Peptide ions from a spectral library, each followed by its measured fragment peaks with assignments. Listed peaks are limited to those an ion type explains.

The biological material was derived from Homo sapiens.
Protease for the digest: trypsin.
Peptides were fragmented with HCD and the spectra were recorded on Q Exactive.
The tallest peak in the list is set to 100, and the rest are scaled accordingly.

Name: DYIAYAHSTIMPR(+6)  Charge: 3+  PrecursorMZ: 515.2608
- 110.072: 34.3 = imm(H)
- 136.076: 46.9 = imm(Y)
- 157.134: 5.0 = int(IA-CO)
- 181.110: 3.5 = int(AH-CO)
- 181.139: 5.2 = y1
- 185.129: 7.0 = int(IA)
- 207.113: 9.7 = int(AY-CO)
- 209.104: 9.8 = int(AH)
- 225.098: 4.3 = int(HS)
- 235.108: 11.8 = int(AY)
- 251.103: 100.0 = a2
- 261.165: 7.1 = y2-NH3
- 278.192: 11.1 = y2
- 279.098: 20.4 = b2
- 348.192: 4.3 = int(YIA)
- 372.167: 2.5 = int(YAH)
- 409.233: 4.8 = y3
- 424.233: 22.8 = y7²⁺
- 450.743: 6.6 = y8-H2O²⁺
- 459.751: 8.0 = y8²⁺
- 522.315: 5.0 = y4
- 541.282: 7.8 = y9²⁺
- 541.780: 8.1 = y9²⁺ M+1
- 576.800: 16.5 = y10²⁺
- 623.367: 15.4 = y5
- 633.340: 6.1 = y11²⁺
- 710.397: 38.4 = y6
- 847.454: 18.5 = y7
- 918.493: 10.8 = y8
- 1081.553: 4.3 = y9
ID confidence: almost certain, 99%

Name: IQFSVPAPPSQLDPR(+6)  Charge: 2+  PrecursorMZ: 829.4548
- 101.072: 4.7 = imm(Q)
- 120.081: 5.0 = imm(F)
- 141.102: 2.5 = int(PA-CO)
- 169.097: 2.4 = int(PA)
- 169.135: 2.4 = int(VP-CO)
- 181.139: 4.3 = y1
- 187.109: 1.7 = int(SV)
- 197.129: 3.4 = int(VP)
- 214.155: 2.3 = a2
- 225.124: 8.9 = b2-NH3
- 242.150: 45.4 = b2
- 261.164: 2.0 = y2-NH3
- 276.135: 3.7 = int(QF)
- 278.192: 100.0 = y2
- 316.167: 9.7 = int(FSV-H2O)
- 329.183: 1.8 = int(SQL)
- 334.177: 2.2 = int(FSV)
- 389.219: 8.3 = b3
- 458.244: 13.9 = b4-H2O
- 462.236: 2.3 = int(QFSV)
- 476.252: 5.3 = b4
- 542.291: 2.1 = y10²⁺
- 547.320: 2.5 = a5
- 557.307: 4.3 = b5-H2O
- 575.317: 9.9 = b5
- 638.314: 10.4 = int(PPSQLD)
- 915.504: 12.2 = y8
- 986.529: 2.6 = y9
- 1083.592: 78.3 = y10
- 1269.681: 3.1 = y12
- 1416.730: 2.8 = y13
- 1417.732: 4.6 = y13 M+1
ID confidence: almost certain, 99%